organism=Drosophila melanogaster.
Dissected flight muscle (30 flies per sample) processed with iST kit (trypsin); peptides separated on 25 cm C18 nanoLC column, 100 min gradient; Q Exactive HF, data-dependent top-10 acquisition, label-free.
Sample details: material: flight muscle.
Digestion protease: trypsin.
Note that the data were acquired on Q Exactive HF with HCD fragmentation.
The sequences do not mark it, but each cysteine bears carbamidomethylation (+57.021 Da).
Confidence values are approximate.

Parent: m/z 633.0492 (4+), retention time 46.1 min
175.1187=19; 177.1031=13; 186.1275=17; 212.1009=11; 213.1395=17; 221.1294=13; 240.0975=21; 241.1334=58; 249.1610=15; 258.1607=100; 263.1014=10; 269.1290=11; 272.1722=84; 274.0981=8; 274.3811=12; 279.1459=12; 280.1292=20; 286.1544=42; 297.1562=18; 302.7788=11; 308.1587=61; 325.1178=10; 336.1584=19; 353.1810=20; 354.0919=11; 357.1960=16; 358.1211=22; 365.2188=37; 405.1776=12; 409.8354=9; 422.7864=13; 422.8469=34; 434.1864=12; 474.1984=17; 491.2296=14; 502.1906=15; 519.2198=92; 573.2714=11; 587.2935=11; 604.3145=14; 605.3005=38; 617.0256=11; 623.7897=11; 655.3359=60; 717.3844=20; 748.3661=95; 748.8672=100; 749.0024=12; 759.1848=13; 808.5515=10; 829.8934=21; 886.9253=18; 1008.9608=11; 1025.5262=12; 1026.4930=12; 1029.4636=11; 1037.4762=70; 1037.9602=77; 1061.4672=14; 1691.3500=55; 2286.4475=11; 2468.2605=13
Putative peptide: WVAVGDENYGEGSSREHAALEPR
Match confidence: 99%
Modified residues: none | Theoretical neutral mass: 2528.1680 Da | Mass error: -0.1 ppm | Intensity explained: 42% | Cleavages seen: 11 of 22 | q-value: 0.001 | Protein match: Aconitate hydratase, mitochondrial (mAcon1, Q9VIE8) | Location: 665-687 | Neutral mass: 2528.168 Da
Ion assignments: 258.1607 is a2, 748.8672 is y14++ iso1, 748.3661 is y14++, 272.1722 is y2, 1037.4762 is y19++, 308.1587 is y8+++, 655.3359 is y12++, 286.1544 is b2, 829.8934 is y15++, 175.1187 is y1, 886.9253 is y16++, 357.1960 is b3, 1008.9608 is y18++